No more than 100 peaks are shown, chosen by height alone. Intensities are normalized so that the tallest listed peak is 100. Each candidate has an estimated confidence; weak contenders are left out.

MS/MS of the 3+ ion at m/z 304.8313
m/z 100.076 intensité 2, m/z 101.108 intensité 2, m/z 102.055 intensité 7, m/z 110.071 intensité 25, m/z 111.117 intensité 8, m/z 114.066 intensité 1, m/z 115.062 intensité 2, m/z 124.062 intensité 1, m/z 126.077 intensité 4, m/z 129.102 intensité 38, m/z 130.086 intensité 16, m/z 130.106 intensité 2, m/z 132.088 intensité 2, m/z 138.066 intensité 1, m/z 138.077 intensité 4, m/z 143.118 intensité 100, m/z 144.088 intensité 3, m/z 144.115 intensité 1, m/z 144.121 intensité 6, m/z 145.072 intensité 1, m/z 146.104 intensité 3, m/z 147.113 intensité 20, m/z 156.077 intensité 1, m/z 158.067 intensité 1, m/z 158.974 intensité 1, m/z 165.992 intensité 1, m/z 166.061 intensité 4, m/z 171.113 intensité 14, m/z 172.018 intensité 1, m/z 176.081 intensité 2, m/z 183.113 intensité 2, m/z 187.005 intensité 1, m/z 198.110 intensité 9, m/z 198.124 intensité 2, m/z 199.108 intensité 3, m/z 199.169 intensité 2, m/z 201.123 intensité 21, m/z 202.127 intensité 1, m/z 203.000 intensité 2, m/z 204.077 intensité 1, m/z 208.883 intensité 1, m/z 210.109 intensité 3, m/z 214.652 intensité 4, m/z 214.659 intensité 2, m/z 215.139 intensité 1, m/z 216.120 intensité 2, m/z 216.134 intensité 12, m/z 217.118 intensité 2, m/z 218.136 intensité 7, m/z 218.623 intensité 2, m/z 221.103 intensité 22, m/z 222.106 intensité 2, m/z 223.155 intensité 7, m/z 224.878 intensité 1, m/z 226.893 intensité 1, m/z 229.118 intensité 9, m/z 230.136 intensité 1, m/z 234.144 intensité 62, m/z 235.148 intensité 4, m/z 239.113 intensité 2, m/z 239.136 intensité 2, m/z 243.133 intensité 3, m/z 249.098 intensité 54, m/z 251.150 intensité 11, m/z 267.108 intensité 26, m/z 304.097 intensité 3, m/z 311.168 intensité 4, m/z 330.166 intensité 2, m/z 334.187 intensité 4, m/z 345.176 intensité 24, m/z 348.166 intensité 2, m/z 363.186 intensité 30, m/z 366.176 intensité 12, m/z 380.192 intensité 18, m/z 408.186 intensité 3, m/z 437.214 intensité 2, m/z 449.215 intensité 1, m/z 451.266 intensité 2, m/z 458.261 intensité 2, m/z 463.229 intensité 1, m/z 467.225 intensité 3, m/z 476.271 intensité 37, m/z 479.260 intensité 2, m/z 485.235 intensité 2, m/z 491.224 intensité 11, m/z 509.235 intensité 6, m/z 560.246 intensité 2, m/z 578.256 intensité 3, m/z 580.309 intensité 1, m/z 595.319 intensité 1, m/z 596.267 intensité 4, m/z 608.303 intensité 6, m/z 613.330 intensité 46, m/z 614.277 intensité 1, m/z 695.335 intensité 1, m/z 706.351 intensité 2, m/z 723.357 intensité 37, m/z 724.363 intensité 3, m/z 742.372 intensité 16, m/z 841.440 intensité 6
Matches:
  AVEHIESK (prob. 99%)
Elemental formula: C39H65N11O14
Monoisotopic mass: 911.4712 Da
Mass error: +0.9 ppm
Bonds covered: 7 of 7
Protein: Acyl carrier protein (acpP, P20804)
Residues: 70-77
Precursor neutral mass: 911.472 Da
Fragment ions: 101.108 = K immonium; 102.055 = E immonium; 110.071 = H immonium; 129.102 = y_1-H2O; 130.086 = y_1-NH3; 130.106 = y_1-H2O 13C; 143.118 = a_2; 144.121 = a_2 13C; 147.113 = y_1; 171.113 = b_2; 201.123 = int. VE-CO; 202.127 = int. VE-CO 13C; 215.139 = int. IE-CO; 216.134 = y_2-H2O; 217.118 = y_2-NH3; 223.155 = int. HI-CO; 229.118 = int. VE; 234.144 = y_2; 235.148 = y_2 13C; 239.113 = int. EH-CO; 243.133 = int. IE; 249.098 = int. EH-H2O; 251.150 = int. HI; 267.108 = int. EH; 330.166 = int. IES; 345.176 = y_3-H2O; 348.166 = int. VEH-H2O; 363.186 = y_3; 366.176 = int. VEH; 380.192 = int. EHI; 437.214 = b_4; 458.261 = y_4-H2O; 467.225 = int. HIES; 476.271 = y_4; 479.260 = int. VEHI; 509.235 = int. EHIE; 595.319 = y_5-H2O; 613.330 = y_5; 742.372 = y_6; 841.440 = y_7

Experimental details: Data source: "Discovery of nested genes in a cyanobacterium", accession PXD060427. The sample derives from Synechocystis sp. PCC 6803. High-density culture, rhamnose induction 24 h, bead lysis, DDM solubilisation, anti-FLAG M2 co-IP, FLAG peptide elution; Lys-C/trypsin digestion, StageTip cleanup; EASY-nLC 1200 C18 36 min gradient, Q Exactive HF DDA top7 HCD. Recorded for this sample: strain: PCC 6803 wild type; material: cells; genotype: wild type carrying rhamnose-inducible FLAG-tagged protein plasmid; medium: CD medium, high-density cultivation; time: 24 h after rhamnose induction; extract: anti-FLAG co-immunoprecipitation eluate. The peptides result from digestion with trypsin. Mass spectrometer used: Q Exactive HF. Charge deconvolution was applied to those fragments whose charge was readable.